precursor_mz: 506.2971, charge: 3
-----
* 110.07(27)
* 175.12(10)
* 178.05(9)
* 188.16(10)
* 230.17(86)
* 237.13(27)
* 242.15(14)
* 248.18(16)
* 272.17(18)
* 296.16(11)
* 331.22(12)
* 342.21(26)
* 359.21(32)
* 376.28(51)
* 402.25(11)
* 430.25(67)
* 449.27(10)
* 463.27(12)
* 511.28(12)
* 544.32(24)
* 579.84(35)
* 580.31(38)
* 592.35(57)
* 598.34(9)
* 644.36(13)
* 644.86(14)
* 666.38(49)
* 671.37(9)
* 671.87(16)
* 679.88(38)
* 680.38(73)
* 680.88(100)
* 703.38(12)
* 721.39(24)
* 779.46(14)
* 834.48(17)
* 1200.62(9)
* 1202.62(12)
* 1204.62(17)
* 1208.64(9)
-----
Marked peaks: [(376.28, "y(1) +K[+229.1629]"), (592.35, "y(3) +SE"), (721.39, "y(4) +E"), (834.48, "y(5) +L"), (544.32, "y(7)++ +PR"), (579.84, "y(8)++ +A"), (359.21, "b(1) +[+229.1629]-E"), (430.25, "b(2) +A"), (342.21, "b(4)++ +PR"), (463.27, "b(6)++ +LE"), (703.38, "y(4)-H2O"), (666.38, "b(4)-NH3"), (779.46, "b(5)-NH3"), (331.22, "a(1)"), (402.25, "a(2)"), (230.17, "cleaved tag")]
Ranked matches:
1) [+229.1629]-EAPRLESEK[+229.1629] 99%
Formula: C60[13C]8H115N15[15N]2O21
Calculated monoisotopic mass: 1515.8663 Da
Error: +2.1 ppm
Backbone bonds with an ion: 6 of 8
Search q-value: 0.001
Stretches of unproven order: P3-R4, S7-E8

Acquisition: Enzyme: trypsin.